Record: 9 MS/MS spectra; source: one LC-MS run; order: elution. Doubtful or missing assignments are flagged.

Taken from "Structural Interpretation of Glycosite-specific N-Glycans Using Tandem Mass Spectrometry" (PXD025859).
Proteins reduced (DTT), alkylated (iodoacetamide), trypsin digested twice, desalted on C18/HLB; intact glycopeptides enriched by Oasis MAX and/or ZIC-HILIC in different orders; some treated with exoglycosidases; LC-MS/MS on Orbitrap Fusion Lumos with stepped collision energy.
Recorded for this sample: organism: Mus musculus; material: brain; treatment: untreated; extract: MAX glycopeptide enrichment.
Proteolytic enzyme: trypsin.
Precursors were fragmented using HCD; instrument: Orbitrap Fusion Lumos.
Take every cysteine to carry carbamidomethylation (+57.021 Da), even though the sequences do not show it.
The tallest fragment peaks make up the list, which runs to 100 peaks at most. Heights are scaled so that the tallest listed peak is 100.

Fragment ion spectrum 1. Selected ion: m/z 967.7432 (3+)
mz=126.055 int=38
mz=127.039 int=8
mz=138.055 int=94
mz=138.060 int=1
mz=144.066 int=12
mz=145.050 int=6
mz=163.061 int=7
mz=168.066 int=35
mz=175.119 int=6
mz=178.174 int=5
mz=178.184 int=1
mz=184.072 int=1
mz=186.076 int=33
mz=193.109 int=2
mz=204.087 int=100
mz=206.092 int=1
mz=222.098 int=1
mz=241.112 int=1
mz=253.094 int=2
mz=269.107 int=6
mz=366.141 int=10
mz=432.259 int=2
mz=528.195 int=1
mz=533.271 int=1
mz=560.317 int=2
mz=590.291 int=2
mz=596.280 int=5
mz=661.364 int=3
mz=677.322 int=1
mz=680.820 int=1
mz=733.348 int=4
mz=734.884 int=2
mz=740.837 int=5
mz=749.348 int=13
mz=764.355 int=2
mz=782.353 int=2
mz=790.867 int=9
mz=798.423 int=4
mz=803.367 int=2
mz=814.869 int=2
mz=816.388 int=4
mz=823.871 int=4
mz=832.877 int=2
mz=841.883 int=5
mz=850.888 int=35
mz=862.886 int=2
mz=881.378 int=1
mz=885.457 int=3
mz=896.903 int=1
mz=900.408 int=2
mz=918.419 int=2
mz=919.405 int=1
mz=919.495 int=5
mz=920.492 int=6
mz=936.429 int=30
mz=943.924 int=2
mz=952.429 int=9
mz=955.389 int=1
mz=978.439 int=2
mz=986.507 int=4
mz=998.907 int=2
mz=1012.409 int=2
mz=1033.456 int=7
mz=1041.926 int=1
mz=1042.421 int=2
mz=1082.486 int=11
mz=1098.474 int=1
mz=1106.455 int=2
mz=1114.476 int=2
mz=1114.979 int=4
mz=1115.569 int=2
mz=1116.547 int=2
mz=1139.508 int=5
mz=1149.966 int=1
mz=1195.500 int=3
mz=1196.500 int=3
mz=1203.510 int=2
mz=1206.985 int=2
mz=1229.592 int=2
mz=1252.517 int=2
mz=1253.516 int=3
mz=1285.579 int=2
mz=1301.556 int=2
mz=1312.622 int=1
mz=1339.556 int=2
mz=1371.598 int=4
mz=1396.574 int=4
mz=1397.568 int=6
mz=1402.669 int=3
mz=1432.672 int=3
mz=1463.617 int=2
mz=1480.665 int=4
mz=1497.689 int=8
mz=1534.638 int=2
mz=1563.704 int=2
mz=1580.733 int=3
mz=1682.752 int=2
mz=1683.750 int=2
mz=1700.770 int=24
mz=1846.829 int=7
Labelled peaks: oxonium HexNAc fragment 138.055 | oxonium HexNAc fragment 144.066 | oxonium HexNAc-2H2O 168.066 | y1 175.119 | oxonium HexNAc-H2O 186.076 | oxonium HexNAc 204.087 | a2 241.112 | b2 269.107 | oxonium HexHexNAc 366.141 | y4 432.259 | oxonium Hex2HexNAc 528.195 | y5 560.317 | y6 661.364 | y12^2 680.820 | Y0^2 749.348 | y7 798.423 | Y1^2 850.888 | y8 885.457 | Y2^2 952.429 | y9 986.507 | Y3^2 1033.456 | Y4^2 1114.476 | Y4^2 13C 1114.979 | Y5^2 1195.500 | y11 1229.592 | Y0 1497.689 | Y1 1700.770 | Y1+Fuc 1846.829
Ranked matches:
#1 HMNETSHTQGSLR carrying about 1404 Da of N-glycan of unsettled composition - 90%

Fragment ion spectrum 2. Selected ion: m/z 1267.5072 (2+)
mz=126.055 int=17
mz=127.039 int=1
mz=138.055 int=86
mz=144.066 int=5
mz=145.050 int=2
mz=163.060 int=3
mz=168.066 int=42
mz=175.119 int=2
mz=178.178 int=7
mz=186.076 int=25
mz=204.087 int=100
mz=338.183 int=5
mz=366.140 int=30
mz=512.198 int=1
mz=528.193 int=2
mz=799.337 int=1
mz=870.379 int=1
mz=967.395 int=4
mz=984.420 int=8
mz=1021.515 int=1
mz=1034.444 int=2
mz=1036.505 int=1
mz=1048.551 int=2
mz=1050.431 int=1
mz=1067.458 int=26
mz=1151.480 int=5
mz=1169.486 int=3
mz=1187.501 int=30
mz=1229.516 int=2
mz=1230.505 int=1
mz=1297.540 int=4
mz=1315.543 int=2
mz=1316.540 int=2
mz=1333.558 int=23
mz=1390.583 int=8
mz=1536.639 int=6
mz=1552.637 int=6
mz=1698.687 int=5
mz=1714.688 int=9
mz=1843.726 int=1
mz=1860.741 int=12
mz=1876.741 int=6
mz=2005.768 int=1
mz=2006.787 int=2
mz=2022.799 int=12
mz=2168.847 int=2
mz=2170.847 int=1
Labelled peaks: oxonium HexNAc fragment 138.055 | oxonium HexNAc fragment 144.066 | oxonium HexNAc-2H2O 168.066 | y1 175.119 | oxonium HexNAc-H2O 186.076 | oxonium HexNAc 204.087 | y2 338.183 | oxonium HexHexNAc 366.140 | oxonium HexHexNAcFuc 512.198 | oxonium Hex2HexNAc 528.193 | y6 799.337 | y7 870.379 | Y0 984.420 | Y1 1187.501 | Y1+Fuc 1333.558 | Y2 1390.583 | Y2+Fuc 1536.639 | Y3 1552.637 | Y4 1714.688 | Y5 1876.741
Ranked matches:
#1 NASNMEYR, glycosylated (about 1550 Da of glycan, composition uncertain) - 90%

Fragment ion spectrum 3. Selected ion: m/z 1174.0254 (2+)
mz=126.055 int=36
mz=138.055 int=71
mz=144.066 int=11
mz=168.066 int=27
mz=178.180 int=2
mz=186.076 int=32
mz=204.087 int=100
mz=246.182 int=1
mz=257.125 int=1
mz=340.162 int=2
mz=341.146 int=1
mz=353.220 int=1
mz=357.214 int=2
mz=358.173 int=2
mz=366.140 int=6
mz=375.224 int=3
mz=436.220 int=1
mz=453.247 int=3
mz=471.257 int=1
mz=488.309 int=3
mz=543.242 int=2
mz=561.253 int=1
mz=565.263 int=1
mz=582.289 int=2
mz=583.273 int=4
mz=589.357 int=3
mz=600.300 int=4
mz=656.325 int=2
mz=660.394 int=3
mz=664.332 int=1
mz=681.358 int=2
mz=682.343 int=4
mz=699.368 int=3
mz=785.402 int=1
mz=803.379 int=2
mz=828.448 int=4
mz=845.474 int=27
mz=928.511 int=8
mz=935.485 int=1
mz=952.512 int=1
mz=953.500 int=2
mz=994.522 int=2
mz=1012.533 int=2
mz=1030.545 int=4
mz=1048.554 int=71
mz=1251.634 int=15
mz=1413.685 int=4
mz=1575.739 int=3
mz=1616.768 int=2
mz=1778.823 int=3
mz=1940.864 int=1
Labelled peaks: oxonium HexNAc fragment 138.055 | oxonium HexNAc fragment 144.066 | oxonium HexNAc-2H2O 168.066 | oxonium HexNAc-H2O 186.076 | oxonium HexNAc 204.087 | y2 246.182 | b3 257.125 | b4-18 340.162 | b4-17 341.146 | y3-18 357.214 | b4 358.173 | oxonium HexHexNAc 366.140 | y3 375.224 | b5-18 453.247 | b5 471.257 | y4 488.309 | b6-18 582.289 | b6-17 583.273 | y5 589.357 | b6 600.300 | y6 660.394 | b7-18 681.358 | b7-17 682.343 | b7 699.368 | Y0 845.474 | Y1 1048.554 | Y2 1251.634 | Y3 1413.685 | Y4 1575.739
Ranked matches:
#1 AN(+1501.56)ATIEVK - 90%
Monoisotopic mass: 2346.0208 Da; Error: +6.6 ppm

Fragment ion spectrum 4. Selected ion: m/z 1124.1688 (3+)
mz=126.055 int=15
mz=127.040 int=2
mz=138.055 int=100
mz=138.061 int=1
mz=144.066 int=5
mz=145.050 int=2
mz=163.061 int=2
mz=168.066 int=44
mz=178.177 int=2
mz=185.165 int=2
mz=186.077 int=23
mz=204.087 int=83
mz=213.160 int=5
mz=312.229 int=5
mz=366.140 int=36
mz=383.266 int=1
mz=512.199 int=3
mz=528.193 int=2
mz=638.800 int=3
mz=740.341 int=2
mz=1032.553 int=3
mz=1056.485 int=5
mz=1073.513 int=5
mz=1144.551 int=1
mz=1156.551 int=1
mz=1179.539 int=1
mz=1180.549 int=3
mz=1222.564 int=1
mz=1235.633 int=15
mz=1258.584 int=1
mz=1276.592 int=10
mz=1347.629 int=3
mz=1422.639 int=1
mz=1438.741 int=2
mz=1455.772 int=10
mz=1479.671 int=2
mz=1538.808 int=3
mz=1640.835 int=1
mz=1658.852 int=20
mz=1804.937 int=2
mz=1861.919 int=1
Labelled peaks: oxonium HexNAc fragment 138.055 | oxonium HexNAc fragment 144.066 | oxonium HexNAc-2H2O 168.066 | a2 185.165 | oxonium HexNAc-H2O 186.077 | oxonium HexNAc 204.087 | b2 213.160 | b3 312.229 | oxonium HexHexNAc 366.140 | b4 383.266 | oxonium HexHexNAcFuc 512.199 | oxonium Hex2HexNAc 528.193 | y10-17 1056.485 | y10 1073.513 | y11 1144.551 | Y0 1455.772 | Y1 1658.852 | Y2 1861.919
Ranked matches:
#1 VLVAPPSEEANTTK plus an N-glycan near 1915 Da; its composition is open - 90%

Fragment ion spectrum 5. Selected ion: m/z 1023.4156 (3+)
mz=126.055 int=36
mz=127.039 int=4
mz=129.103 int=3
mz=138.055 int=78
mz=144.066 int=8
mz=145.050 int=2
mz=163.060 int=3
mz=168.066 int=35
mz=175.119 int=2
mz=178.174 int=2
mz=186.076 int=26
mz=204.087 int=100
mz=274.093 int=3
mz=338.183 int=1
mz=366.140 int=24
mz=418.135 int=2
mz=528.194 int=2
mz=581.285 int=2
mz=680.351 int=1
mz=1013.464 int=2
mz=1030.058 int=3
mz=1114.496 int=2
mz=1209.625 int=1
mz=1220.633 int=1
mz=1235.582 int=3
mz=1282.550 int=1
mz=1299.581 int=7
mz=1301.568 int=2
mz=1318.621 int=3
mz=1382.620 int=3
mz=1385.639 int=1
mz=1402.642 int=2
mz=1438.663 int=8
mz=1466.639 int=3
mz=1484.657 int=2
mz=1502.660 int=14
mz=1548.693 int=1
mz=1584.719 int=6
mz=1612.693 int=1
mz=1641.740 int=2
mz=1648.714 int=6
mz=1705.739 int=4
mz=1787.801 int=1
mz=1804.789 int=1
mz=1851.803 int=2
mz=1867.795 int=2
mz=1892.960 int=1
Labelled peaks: oxonium HexNAc fragment 138.055 | oxonium HexNAc fragment 144.066 | oxonium HexNAc-2H2O 168.066 | y1 175.119 | oxonium HexNAc-H2O 186.076 | oxonium HexNAc 204.087 | y2 338.183 | oxonium HexHexNAc 366.140 | oxonium Hex2HexNAc 528.194 | y4 581.285 | y5 680.351 | y8 1013.464 | y9 1114.496 | Y0 1299.581 | Y1 1502.660 | Y1+Fuc 1648.714 | Y2 1705.739 | Y2+Fuc 1851.803 | Y3 1867.795
Ranked matches:
#1 N(+1768.64)ATGM(+15.99)EVGWYR - 90%
Monoisotopic mass: 3067.2109 Da; Error: +4.6 ppm

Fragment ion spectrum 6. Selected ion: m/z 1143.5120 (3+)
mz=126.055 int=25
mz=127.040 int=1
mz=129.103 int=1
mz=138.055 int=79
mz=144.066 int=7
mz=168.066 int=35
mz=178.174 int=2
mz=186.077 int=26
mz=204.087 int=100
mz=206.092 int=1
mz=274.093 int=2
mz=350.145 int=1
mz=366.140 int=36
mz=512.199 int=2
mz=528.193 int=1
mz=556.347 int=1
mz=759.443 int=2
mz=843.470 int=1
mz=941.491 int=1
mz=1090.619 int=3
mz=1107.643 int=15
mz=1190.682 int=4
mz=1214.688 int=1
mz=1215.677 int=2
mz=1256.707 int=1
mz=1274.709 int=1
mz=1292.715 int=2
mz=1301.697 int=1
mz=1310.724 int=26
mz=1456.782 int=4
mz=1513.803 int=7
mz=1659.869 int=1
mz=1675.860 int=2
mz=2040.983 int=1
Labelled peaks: none
Ranked matches: none found

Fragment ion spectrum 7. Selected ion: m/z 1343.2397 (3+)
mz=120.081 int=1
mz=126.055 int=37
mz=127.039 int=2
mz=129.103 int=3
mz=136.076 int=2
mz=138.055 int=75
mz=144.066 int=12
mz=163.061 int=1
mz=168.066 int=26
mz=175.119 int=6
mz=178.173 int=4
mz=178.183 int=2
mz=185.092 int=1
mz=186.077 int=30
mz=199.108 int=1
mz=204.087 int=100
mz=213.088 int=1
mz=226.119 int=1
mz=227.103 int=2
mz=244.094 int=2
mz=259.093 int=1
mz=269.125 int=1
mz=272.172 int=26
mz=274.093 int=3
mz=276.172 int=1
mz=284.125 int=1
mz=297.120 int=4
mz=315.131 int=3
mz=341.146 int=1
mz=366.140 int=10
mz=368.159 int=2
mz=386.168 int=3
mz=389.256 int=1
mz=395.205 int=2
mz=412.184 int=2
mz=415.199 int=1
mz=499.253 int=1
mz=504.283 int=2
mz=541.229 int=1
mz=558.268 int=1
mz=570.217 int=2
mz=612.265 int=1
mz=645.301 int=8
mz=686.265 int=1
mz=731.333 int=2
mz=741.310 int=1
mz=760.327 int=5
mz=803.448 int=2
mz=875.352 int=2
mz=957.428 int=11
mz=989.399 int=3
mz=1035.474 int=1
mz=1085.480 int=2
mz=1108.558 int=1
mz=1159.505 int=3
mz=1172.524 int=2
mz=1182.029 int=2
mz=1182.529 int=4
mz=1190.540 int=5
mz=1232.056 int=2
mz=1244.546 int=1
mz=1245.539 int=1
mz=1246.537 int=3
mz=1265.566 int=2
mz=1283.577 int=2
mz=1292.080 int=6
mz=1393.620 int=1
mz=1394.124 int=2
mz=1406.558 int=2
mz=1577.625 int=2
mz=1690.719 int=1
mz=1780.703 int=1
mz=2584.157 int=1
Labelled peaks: imm(F) 120.081 | imm(Y) 136.076 | oxonium HexNAc fragment 138.055 | oxonium HexNAc fragment 144.066 | oxonium HexNAc-2H2O 168.066 | y1 175.119 | oxonium HexNAc-H2O 186.077 | oxonium HexNAc 204.087 | b2 276.172 | oxonium HexHexNAc 366.140 | b3 389.256 | y3 395.205 | internal-LDW 415.199 | b4 504.283 | y4 558.268 | y5 645.301 | y6 760.327 | b6 803.448 | y7 875.352 | y8 989.399 | y10 1159.505 | Y0^2 1190.540 | y11 1246.537 | Y1^2 1292.080 | Y2^2 1393.620 | Y2^2 13C 1394.124 | y12 1406.558 | y14 1577.625 | y15 1690.719
Ranked matches:
#1 FKLDWLGNCSGLNDDSYGYR carrying about 1648 Da of N-glycan of unsettled composition - 90%

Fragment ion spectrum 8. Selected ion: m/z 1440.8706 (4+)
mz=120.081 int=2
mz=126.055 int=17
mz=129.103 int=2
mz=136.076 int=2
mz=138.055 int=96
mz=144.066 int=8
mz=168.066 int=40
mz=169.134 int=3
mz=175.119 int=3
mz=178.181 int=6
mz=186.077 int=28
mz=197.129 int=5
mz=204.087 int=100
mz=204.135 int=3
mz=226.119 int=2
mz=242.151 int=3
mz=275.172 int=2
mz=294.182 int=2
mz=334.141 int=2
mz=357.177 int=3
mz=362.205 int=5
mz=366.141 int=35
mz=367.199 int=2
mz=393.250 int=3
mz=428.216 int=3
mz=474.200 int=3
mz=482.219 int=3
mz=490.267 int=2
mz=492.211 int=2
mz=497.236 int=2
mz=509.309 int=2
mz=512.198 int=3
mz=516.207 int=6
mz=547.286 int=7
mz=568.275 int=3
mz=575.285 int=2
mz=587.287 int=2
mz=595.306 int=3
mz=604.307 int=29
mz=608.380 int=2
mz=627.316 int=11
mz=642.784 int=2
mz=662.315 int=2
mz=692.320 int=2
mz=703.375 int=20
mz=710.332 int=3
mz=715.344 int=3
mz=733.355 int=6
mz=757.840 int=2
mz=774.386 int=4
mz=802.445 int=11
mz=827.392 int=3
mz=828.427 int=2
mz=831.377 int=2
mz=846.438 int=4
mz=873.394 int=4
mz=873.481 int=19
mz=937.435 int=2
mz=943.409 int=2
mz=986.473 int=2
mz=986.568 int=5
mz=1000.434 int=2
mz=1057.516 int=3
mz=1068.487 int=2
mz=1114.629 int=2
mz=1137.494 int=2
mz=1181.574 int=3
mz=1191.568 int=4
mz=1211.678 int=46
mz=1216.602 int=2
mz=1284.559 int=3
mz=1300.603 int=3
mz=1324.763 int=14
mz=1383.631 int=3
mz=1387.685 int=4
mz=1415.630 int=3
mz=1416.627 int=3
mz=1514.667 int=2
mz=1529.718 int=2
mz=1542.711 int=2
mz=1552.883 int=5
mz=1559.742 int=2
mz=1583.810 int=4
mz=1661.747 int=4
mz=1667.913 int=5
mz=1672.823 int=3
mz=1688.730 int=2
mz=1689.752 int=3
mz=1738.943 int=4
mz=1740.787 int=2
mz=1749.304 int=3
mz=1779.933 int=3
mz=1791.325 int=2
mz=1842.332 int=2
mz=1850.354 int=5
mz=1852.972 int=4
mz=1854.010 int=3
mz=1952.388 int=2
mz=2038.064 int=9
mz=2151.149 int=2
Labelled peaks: none
Ranked matches: unknown

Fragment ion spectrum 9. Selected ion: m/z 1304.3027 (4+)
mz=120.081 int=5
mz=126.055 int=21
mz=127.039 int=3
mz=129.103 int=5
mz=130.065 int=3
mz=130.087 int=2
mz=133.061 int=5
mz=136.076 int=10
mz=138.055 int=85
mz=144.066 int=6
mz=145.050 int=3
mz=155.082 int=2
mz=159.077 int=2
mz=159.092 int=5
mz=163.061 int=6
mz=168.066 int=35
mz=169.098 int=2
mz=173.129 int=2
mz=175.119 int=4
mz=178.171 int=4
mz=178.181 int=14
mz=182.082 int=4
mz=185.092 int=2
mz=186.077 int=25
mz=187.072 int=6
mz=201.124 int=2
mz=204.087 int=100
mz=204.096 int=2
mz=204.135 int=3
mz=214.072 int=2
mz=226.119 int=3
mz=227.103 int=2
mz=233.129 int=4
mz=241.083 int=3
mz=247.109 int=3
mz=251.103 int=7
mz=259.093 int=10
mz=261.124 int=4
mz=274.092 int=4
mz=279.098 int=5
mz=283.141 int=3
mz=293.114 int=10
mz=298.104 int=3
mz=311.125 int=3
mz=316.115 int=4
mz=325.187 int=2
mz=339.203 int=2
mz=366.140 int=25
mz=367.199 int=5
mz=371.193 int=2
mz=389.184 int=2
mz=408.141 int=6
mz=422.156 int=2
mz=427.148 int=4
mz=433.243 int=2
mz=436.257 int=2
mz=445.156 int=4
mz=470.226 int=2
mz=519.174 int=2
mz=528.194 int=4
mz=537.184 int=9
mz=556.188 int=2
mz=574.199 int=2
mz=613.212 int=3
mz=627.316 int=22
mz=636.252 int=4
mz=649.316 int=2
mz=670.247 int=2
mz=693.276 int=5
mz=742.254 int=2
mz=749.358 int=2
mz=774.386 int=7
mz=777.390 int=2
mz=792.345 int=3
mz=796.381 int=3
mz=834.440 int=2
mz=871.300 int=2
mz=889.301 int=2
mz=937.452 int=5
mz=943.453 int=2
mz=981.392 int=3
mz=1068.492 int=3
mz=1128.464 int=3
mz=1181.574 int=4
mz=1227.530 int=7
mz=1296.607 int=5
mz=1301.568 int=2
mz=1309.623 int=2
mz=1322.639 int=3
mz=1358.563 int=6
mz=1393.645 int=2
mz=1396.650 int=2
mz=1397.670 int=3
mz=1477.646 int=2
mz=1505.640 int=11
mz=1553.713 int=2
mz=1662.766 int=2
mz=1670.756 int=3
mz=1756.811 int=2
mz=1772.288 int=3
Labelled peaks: imm(F) 120.081 | y1-18 129.103 | y1-17 130.087 | imm(Y) 136.076 | oxonium HexNAc fragment 138.055 | oxonium HexNAc fragment 144.066 | internal-DA-28 159.077 | oxonium HexNAc-2H2O 168.066 | internal-PA 169.098 | internal-SI-28 173.129 | oxonium HexNAc-H2O 186.077 | internal-DA 187.072 | internal-SI 201.124 | oxonium HexNAc 204.087 | y2 204.135 | internal-PY-28 233.129 | internal-PY 261.124 | internal-PAN 283.141 | internal-EDA-18 298.104 | internal-EDA 316.115 | oxonium HexHexNAc 366.140 | y3 367.199 | internal-EDAE 445.156 | oxonium Hex2HexNAc 528.194 | y5 627.316 | y6 774.386 | y7 937.452 | b9 981.392 | y8 1068.492 | b10 1128.464 | y9 1181.574 | b11 1227.530 | y10 1296.607 | b12 1358.563 | a13 1477.646 | b13 1505.640 | Y0^2 1670.756 | Y1^2 1772.288
Ranked matches:
#1 DEDAENLGHFVMFPANGSIDLMYFPYYGK with an N-glycan of about 1874 Da, composition not settled - 90%